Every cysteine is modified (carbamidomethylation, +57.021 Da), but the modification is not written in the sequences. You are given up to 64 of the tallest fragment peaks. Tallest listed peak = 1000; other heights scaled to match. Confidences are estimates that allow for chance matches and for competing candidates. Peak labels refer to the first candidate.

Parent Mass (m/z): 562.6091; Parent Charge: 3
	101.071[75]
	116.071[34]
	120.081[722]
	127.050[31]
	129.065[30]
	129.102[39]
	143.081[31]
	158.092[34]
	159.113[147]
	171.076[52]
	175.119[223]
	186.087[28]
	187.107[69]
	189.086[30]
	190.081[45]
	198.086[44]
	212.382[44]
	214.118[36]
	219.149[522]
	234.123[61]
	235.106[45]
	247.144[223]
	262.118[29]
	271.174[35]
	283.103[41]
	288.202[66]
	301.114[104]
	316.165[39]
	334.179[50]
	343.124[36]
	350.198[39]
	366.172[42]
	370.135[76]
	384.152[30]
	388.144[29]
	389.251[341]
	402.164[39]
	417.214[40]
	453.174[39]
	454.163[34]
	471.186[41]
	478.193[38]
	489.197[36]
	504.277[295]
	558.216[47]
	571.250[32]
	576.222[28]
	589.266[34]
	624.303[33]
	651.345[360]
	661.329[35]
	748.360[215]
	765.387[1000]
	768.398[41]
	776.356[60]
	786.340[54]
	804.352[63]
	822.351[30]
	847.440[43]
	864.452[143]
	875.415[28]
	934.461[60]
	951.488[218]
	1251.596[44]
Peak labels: y6 at 765.387; imm(F) at 120.081; a2 at 219.149; y5 at 651.345; y3 at 389.251; y4 at 504.277; y1 at 175.119; b2 at 247.144; y8 at 951.488; y6-17 at 748.360; int(SV-28) at 159.113; y7 at 864.452; int(N[Deamidated]GQ) at 301.114; imm(Q) at 101.071; int(SV) at 187.107; y2 at 288.202; b8-18 at 804.352; int(NF-28) at 234.123; y8-17 at 934.461; int(ST-18) at 171.076; b3 at 334.179; int(FS) at 235.106; y11 at 1251.596; b4-18 at 417.214; b3-18 at 316.165; int(TN[Deamidated]GQ) at 402.164; int(NFDT) at 478.193; int(VN) at 214.118; y2-17 at 271.174; y1-17 at 158.092; b6-18 at 589.266; int(ST) at 189.086; int(NF) at 262.118; int(N[Deamidated]GQS) at 388.144; int(GQ) at 186.087
Hits:
1) VFSTN[Deamidated]GQSVNFDTIR (high)
Molecular formula: C73H112N20O26
Calculated mass: 1684.8057 Da
Precursor error: -0.1 ppm
Share of listed intensity explained: 83%
Cleavages seen: 11 of 14
From protein: Pulmonary surfactant-associated protein A (Sftpa1, P35242)
Position in protein: 138-152
Species: Mus musculus
Neutral mass: 1684.805 Da
Stretches of unproven order: V1-F2, N5-Q7

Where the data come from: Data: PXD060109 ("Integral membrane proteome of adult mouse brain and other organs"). The analysed material came from Mus musculus. The sample: genotype: wild type; material: lung; extract: integral membrane fraction (carbonate-extracted); time: adult. Digestion: trypsin.